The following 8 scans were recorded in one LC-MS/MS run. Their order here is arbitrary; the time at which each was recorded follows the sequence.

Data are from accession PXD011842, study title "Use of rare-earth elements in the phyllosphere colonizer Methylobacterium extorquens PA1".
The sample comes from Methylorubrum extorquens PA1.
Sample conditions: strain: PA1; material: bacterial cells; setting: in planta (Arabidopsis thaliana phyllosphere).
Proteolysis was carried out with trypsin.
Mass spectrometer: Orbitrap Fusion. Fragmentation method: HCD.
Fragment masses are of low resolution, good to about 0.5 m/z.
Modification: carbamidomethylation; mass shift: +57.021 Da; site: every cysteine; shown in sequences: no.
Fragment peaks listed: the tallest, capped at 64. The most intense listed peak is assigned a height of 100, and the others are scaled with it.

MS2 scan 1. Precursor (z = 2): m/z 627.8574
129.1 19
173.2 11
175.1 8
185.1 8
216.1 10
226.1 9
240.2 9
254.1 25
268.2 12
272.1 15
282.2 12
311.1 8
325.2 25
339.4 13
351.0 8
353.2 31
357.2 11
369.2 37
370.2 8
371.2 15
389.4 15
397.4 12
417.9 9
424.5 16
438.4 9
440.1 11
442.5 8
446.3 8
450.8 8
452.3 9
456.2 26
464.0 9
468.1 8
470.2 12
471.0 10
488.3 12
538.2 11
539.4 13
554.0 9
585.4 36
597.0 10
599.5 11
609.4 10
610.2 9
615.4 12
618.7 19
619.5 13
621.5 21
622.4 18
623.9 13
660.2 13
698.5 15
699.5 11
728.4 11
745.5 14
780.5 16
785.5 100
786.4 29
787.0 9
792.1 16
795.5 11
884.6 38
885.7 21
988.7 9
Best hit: LGTVVSIESPPR (confident)
Matched peaks:
- y_7, 785.5
- y_8, 884.6
- y_3, 369.2
- y_5, 585.4
- b_4-H2O, 353.2
- y_7 iso1, 786.4
- y_4, 456.2
- b_3-H2O or y_2-H2O, 254.1
- y_8 iso1, 885.7
- prec-H2O++, 618.7
- y_6, 698.5
- b_4, 371.2
- b_3 or y_2, 272.1
- b_6-H2O, 539.4
- b_5, 470.2
- b_5-H2O, 452.3
- y_3 iso1, 370.2
- y_1, 175.1
RT: 50.3 min

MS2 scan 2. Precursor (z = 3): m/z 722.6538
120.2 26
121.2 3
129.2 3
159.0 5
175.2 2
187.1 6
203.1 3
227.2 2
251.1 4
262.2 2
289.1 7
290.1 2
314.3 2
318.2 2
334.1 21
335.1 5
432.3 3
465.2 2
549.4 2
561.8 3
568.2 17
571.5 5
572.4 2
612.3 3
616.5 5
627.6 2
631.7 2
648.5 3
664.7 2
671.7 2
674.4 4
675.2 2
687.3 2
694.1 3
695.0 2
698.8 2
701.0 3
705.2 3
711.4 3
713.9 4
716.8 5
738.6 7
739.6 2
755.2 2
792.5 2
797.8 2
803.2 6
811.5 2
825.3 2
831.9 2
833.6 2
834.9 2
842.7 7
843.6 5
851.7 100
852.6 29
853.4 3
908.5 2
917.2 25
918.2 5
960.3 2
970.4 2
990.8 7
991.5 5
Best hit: DAFMPEEDRYTYSEGLSR (confident)
Matched peaks:
- y_14++, 851.7
- imm F, 120.2
- y_15++ or b_8-H2O, 917.2
- b_3, 334.1
- y_14+++, 568.2
- y_12++, 738.6
- b_2, 187.1
- y_10++, 616.5
- a_2, 159.0
- y_4, 432.3
- y_6, 648.5
- y_7, 811.5
- y_1, 175.2
RT: 60.0 min

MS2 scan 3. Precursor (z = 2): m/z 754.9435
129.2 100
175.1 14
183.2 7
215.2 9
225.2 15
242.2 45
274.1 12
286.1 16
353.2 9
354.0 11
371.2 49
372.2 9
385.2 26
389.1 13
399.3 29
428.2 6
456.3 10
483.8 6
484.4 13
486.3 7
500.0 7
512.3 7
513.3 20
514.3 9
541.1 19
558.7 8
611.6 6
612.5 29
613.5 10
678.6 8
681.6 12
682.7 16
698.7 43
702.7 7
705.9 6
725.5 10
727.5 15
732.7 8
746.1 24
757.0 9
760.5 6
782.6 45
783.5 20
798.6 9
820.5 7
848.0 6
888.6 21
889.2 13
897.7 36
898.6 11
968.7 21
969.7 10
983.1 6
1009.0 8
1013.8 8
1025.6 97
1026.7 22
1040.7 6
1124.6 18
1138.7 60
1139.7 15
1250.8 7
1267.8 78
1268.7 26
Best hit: LKELGADGLVQPLR (confident)
Matched peaks:
- y_10, 1025.6
- y_12, 1267.8
- y_11, 1138.7
- b_3, 371.2
- y_7, 782.6
- b_2, 242.2
- y_13++, 698.7
- y_8, 897.7
- y_5 or b_6, 612.5
- y_3, 385.2
- y_12 iso1, 1268.7
- prec-H2O++, 746.1
- y_10 iso1, 1026.7
- y_9, 968.7
- y_7 iso1, 783.5
- b_11, 1124.6
- y_11 iso1, 1139.7
- b_7, 727.5
- b_2-NH3, 225.2
- y_1, 175.1
- b_4, 484.4
- y_8 iso1, 898.6
- a_4, 456.3
- y_9 iso1, 969.7
- y_6, 725.5
- b_3-H2O, 353.2
- b_3 iso1, 372.2
- y_12-NH3, 1250.8
- b_12++, 611.6
RT: 52.9 min

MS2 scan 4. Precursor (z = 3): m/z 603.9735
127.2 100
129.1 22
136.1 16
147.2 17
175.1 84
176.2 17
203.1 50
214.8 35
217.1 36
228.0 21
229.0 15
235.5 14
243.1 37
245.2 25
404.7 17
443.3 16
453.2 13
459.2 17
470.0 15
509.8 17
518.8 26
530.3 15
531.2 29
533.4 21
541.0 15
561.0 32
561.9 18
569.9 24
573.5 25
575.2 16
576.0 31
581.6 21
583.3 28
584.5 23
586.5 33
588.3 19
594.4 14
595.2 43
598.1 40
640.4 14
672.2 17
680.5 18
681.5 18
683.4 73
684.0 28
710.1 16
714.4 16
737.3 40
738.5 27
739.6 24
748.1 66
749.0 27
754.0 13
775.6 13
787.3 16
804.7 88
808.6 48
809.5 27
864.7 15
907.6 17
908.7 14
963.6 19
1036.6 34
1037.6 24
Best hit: AMLESELEVAGGYKANK (confident)
Matched peaks:
- y_15++, 804.7
- a_2, 175.1
- y_13++, 683.4
- y_14++, 748.1
- b_2, 203.1
- y_8, 808.6
- y_7, 737.3
- prec-H2O+++, 598.1
- y_2-H2O, 243.1
- y_10, 1036.6
- y_8 iso1, 809.5
- y_10++, 518.8
- y_10 iso1, 1037.6
- y_1-H2O, 129.1
- y_6, 680.5
- y_9, 907.6
- y_8++, 404.7
- y_1, 147.2
- imm Y, 136.1
- y_4-NH3 or b_8-H2O++, 443.3
- b_12++, 594.4
- b_15++, 775.6
RT: 51.7 min

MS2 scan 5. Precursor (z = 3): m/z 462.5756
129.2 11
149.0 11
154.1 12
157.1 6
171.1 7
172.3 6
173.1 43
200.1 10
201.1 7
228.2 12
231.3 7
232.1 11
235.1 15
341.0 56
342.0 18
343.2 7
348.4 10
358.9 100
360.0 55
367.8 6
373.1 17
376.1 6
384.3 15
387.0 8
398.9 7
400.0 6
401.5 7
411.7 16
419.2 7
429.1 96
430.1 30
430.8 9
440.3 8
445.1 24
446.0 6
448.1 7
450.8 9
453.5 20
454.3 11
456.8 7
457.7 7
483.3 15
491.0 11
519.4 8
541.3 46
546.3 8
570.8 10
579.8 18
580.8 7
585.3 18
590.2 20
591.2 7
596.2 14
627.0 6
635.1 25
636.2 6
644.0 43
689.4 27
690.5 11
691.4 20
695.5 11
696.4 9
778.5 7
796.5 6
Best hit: VQRVPDTETQGR (confident)
Matched peaks:
- y_11++, 644.0
- y_5, 590.2
- y_6, 691.4
- y_10++, 579.8
- b_4, 483.3
- b_3, 384.3
- b_2, 228.2
- b_6, 695.5
- y_2, 232.1
- a_2, 200.1
- b_6++, 348.4
- y_10-H2O++, 570.8
- y_5 iso1, 591.2
- b_7-H2O, 778.5
- y_4++, 231.3
- b_7++, 398.9
- b_7, 796.5
- y_1-H2O, 157.1
RT: 13.1 min

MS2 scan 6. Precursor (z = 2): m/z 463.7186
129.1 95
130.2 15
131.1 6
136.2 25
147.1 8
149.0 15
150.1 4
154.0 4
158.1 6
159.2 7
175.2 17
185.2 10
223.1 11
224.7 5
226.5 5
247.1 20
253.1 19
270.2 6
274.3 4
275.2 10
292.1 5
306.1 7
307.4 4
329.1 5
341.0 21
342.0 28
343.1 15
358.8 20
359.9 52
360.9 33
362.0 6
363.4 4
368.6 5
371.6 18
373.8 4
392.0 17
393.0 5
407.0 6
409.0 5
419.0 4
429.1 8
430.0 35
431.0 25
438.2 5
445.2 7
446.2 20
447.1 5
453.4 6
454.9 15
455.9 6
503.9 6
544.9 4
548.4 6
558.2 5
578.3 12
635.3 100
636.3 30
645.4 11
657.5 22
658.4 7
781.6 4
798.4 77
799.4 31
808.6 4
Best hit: KYGWGCR (confident)
Matched peaks:
- y_5, 635.3
- y_6, 798.4
- y_6 iso1, 799.4
- y_5 iso1, 636.3
- imm Y, 136.2
- y_1, 175.2
- prec-H2O++, 454.9
- y_4, 578.3
- b_2-NH3, 275.2
- imm W, 159.2
- y_1-NH3, 158.1
- b_2-H2O, 274.3
RT: 15.1 min

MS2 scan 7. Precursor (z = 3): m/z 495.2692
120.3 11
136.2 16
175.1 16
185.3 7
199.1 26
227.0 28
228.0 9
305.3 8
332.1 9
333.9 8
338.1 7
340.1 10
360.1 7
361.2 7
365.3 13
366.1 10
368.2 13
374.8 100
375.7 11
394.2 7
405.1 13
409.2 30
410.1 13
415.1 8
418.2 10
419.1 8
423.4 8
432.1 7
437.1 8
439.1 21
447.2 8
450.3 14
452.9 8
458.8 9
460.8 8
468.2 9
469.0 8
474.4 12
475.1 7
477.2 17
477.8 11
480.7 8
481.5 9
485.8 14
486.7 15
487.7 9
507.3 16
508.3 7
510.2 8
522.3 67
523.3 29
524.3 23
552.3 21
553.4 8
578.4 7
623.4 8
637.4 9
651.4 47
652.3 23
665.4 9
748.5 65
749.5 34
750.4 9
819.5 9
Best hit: LGYFALAPELYAR (confident)
Matched peaks:
- y_6++, 374.8
- y_4, 522.3
- y_6, 748.5
- y_5, 651.4
- y_6 iso1, 749.5
- y_3, 409.2
- y_4 iso1, 523.3
- y_5 iso1, 652.3
- b_5, 552.3
- imm Y, 136.2
- y_1, 175.1
- y_7, 819.5
- b_6, 665.4
- b_5 iso1, 553.4
RT: 85.8 min

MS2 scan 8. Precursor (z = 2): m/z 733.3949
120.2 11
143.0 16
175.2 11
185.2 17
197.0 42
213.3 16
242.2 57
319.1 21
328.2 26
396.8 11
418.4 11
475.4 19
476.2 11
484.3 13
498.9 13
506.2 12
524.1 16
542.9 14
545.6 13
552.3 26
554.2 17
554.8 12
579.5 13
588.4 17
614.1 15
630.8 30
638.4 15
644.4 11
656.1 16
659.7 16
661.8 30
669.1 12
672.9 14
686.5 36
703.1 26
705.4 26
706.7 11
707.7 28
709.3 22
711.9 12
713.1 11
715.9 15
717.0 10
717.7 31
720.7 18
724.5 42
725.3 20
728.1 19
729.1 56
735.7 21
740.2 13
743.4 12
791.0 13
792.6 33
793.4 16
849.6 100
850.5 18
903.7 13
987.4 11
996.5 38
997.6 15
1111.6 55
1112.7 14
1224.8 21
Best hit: AAVIDFGGFLGVGSR (confident)
Matched peaks:
- y_9, 849.6
- b_3, 242.2
- y_11, 1111.6
- prec-H2O++, 724.5
- y_10, 996.5
- y_8, 792.6
- y_7, 735.7
- y_3, 319.1
- y_12, 1224.8
- y_5, 475.4
- y_9 iso1, 850.5
- y_6, 588.4
- y_8 iso1, 793.4
- b_2, 143.0
- y_10 iso1, 997.6
- y_11 iso1, 1112.7
- y_10++, 498.9
- y_4, 418.4
- imm F, 120.2
- y_1, 175.2
RT: 91.2 min